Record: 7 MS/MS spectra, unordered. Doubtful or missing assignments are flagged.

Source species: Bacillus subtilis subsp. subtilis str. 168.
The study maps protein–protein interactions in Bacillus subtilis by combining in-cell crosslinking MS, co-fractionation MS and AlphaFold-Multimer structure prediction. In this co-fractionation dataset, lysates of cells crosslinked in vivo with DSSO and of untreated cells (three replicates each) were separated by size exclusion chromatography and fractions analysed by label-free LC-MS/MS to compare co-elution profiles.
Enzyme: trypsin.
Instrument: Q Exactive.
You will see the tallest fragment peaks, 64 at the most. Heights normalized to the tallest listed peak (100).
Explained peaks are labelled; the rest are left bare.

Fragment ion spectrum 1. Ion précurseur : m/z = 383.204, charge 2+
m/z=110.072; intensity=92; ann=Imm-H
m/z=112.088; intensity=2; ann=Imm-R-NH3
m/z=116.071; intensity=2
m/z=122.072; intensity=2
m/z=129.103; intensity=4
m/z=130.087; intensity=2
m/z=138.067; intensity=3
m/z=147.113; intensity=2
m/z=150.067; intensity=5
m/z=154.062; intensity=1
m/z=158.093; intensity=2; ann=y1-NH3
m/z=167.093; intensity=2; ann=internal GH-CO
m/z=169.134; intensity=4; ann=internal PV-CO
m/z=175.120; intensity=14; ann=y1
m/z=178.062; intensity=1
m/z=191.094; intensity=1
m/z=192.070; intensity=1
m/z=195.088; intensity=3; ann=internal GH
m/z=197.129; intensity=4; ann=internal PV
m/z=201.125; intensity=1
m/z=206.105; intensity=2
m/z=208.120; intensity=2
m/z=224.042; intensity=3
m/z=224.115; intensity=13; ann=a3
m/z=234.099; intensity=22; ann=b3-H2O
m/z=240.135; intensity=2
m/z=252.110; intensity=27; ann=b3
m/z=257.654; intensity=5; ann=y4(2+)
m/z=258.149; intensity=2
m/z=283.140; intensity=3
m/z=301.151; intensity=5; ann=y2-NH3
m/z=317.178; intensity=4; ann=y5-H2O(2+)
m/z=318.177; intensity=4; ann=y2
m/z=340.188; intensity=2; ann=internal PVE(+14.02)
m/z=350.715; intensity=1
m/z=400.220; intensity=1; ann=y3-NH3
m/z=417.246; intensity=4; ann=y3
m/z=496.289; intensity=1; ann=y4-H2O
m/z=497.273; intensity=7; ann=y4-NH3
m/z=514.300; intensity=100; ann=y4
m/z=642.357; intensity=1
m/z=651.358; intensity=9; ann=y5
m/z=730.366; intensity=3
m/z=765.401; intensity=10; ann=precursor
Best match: GGHPVE(+14.02)R 90%

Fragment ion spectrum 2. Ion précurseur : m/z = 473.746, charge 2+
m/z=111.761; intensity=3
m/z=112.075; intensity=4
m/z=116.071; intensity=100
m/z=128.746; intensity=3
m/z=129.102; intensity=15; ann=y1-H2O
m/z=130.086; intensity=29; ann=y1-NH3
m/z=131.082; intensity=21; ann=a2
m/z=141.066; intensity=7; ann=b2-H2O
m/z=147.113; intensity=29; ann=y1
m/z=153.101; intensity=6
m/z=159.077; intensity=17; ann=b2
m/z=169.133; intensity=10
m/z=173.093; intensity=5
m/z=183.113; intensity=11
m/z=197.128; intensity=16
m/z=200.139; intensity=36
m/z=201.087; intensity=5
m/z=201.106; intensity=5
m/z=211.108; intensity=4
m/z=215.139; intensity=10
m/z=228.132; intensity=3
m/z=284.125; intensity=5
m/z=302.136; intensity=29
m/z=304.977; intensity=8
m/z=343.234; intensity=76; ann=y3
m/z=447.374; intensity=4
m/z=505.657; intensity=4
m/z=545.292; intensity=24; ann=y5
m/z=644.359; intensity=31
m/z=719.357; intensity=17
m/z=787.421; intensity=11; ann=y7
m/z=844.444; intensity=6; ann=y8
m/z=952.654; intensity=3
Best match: TGEISDPVK isolated at M+1 90%

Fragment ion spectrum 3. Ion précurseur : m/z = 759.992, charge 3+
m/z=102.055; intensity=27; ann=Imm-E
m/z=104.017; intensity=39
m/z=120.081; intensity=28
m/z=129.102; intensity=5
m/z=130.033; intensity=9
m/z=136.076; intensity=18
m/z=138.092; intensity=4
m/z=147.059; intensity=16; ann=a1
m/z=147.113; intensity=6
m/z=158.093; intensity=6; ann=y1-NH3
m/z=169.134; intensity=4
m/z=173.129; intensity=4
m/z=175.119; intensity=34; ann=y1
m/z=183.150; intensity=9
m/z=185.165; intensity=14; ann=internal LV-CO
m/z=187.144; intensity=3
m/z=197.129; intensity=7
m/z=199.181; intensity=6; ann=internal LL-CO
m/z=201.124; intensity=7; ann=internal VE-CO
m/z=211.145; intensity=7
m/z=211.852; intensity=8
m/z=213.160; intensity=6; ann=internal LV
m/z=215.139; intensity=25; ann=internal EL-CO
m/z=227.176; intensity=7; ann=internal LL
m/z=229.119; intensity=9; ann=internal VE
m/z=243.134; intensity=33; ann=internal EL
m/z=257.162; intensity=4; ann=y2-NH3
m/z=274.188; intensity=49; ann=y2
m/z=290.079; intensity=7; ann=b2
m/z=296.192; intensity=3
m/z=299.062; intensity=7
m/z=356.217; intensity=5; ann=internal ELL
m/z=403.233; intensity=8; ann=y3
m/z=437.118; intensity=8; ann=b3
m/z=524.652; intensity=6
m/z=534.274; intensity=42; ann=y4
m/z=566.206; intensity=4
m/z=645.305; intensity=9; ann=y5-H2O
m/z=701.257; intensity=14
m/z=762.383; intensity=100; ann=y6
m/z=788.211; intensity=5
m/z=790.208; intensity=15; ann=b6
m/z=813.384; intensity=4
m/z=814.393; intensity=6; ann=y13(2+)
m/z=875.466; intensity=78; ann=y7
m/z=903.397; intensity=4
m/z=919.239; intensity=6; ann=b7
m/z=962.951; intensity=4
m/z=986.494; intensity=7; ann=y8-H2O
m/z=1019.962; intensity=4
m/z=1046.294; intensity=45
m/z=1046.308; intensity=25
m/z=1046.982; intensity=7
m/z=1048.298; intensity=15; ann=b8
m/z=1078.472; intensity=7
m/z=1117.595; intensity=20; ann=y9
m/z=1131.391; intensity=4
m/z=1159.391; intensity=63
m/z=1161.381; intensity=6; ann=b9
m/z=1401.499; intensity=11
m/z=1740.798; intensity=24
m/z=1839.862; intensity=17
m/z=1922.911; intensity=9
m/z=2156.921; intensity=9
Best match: C(+71.04)DM(+15.99)VDDEELLELVEMEVR, carrying an aluminium ion in place of three protons (+23.958 Da) at an undetermined site 40%; alternatively something unlisted 60%

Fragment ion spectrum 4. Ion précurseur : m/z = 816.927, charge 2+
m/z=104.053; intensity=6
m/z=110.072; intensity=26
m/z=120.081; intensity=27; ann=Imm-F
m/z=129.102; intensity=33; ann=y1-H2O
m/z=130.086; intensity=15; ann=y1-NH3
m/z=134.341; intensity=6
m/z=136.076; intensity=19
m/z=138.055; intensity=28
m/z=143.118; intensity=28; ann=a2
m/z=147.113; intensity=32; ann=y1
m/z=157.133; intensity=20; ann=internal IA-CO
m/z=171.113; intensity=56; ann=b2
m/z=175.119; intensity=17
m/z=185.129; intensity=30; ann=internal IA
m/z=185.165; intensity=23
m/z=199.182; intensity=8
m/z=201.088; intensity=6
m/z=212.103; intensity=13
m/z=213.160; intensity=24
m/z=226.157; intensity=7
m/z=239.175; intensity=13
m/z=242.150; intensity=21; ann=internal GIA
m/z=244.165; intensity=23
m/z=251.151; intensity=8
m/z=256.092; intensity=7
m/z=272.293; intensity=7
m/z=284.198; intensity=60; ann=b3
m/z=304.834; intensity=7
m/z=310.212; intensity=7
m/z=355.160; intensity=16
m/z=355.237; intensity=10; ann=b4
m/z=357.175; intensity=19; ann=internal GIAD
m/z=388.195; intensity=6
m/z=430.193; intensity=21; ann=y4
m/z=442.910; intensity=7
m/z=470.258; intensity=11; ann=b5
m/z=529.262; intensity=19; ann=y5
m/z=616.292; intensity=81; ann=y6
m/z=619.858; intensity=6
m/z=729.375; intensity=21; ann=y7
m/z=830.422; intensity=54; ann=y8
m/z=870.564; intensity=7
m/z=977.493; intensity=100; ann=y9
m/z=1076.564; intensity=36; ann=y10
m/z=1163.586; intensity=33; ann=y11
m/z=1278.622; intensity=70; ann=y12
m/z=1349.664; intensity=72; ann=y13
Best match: IGIADSVFTISVN(-17.03)GEK 70%; alternatively something unlisted 30%

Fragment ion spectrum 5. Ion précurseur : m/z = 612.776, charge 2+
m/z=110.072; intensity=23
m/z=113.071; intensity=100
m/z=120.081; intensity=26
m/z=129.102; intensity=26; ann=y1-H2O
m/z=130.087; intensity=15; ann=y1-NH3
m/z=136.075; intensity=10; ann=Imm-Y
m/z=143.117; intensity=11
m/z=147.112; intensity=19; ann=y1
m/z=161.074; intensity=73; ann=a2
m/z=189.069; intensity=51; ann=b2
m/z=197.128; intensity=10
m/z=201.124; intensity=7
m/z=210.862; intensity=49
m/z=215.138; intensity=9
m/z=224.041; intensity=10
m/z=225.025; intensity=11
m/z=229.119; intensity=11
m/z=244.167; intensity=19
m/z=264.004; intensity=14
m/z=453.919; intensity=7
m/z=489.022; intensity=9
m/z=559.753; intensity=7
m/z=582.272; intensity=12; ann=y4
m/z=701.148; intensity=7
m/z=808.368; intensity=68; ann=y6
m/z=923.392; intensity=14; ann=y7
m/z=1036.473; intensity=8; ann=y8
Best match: GMLDPEYE(+14.02)EK 45%; alternatively GMLDPEYEE(+14.02)K 45%; alternatively something unlisted 10%
The site of the modification is ambiguous.

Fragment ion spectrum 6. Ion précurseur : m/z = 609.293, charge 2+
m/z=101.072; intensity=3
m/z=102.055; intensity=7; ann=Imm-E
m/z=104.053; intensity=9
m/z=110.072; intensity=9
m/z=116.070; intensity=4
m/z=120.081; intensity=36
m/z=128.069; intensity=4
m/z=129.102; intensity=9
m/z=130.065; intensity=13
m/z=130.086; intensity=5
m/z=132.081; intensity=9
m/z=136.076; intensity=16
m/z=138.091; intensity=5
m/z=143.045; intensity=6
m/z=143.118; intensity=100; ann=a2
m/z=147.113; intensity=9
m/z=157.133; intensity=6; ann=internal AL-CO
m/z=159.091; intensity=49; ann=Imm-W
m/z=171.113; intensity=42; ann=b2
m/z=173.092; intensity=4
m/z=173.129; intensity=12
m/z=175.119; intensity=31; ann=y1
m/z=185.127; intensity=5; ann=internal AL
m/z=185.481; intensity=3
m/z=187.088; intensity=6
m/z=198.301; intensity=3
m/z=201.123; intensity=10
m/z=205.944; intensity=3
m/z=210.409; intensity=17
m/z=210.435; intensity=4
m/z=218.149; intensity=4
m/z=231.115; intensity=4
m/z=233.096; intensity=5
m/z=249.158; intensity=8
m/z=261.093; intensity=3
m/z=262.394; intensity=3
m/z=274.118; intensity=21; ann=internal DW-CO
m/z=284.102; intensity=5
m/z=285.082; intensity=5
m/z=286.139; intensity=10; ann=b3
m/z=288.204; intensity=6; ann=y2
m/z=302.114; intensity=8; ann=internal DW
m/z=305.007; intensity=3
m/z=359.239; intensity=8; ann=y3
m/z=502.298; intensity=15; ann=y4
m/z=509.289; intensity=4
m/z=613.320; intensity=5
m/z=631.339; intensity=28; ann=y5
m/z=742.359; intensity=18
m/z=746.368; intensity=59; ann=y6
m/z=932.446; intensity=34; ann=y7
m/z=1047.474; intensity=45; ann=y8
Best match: GLDWDEE(+14.02)ALR 90%

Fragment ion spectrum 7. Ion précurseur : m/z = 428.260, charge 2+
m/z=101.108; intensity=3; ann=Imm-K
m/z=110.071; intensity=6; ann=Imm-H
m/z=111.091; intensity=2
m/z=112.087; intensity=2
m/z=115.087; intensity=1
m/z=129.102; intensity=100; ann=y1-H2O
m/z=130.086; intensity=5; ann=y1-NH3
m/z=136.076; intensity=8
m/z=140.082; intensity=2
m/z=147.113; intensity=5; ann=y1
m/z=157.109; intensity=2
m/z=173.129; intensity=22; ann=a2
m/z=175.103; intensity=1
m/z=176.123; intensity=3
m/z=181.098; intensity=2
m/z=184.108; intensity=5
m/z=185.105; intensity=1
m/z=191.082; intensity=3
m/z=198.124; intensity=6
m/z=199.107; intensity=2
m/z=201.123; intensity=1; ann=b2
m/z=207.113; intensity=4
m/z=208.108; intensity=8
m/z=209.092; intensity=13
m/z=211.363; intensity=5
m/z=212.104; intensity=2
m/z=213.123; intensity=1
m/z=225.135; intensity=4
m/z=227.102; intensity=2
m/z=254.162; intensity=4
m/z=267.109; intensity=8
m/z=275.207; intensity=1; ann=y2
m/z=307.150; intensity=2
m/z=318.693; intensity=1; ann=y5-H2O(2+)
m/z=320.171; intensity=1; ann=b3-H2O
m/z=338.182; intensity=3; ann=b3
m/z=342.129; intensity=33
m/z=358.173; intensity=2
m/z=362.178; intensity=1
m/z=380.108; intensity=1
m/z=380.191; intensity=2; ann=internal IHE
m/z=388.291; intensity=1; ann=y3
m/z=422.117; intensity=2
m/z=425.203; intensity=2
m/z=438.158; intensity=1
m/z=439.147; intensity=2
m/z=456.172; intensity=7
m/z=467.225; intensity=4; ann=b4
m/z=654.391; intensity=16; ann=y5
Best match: SIHEIKK isolated at M+1 90%